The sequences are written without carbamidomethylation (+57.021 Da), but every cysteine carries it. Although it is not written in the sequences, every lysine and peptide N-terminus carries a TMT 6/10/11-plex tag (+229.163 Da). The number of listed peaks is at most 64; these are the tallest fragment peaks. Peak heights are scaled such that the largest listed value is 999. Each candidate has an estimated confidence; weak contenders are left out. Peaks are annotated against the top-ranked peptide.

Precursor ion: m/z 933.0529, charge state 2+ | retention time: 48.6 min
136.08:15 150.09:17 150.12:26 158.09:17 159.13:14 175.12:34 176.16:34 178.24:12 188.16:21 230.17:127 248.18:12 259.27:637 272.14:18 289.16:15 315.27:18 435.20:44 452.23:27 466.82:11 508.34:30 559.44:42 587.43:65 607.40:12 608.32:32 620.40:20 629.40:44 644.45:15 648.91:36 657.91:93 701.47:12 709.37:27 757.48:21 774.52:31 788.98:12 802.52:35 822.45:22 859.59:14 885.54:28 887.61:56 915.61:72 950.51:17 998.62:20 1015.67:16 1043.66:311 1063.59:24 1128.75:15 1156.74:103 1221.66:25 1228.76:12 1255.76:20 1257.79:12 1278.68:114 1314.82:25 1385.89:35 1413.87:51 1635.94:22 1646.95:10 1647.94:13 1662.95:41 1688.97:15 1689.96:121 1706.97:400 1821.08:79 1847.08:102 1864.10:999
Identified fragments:
b6	1043.66
tag ion	230.17
y13	1278.68
b7	1156.74
b9^2+	657.91
b5	915.61
b1	587.43
a5	887.61
y4-NH3	435.20
b8^2+	629.40
a1	559.44
b9-H2O^2+	648.91
b4	802.52
y1	175.12
y6	608.32
a4	774.52
y7	709.37
y4	452.23
b9	1314.82
y12	1221.66
y10	1063.59
y8	822.45
b8-H2O^2+	620.40
y3-NH3	272.14
y9	950.51
y1-NH3	158.09
a6	1015.67
immonium Y	136.08
a7	1128.75
b2	644.45
y3	289.16
b3	701.47
b11^2+	788.98
b8	1257.79
Matches:
1. KGGTIQITGVYGGR - 0.99
PTMs: only the fixed ones | Chemical formula: C77[13C]8H143N21[15N]2O23 | Monoisotopic mass: 1864.0936 Da | Mass error: -1.3 ppm | Intensity explained: 36% | Backbone bonds with an ion: 12 of 13 | Source protein: Uncharacterized zinc-type alcohol dehydrogenase-like protein AdhB (adhB, O06012) | Residues whose order the peaks leave open: none

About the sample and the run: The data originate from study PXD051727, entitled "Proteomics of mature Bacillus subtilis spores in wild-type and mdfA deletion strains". Material from Bacillus subtilis PY79 was analysed. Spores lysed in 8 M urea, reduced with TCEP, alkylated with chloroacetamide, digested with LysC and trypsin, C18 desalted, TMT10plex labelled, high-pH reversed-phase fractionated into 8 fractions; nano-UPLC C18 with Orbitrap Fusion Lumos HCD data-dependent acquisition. Recorded for this sample: strain: PY79; material: mature spores; extract: high pH reversed-phase peptide fraction; fraction: 7. The sample was digested using trypsin.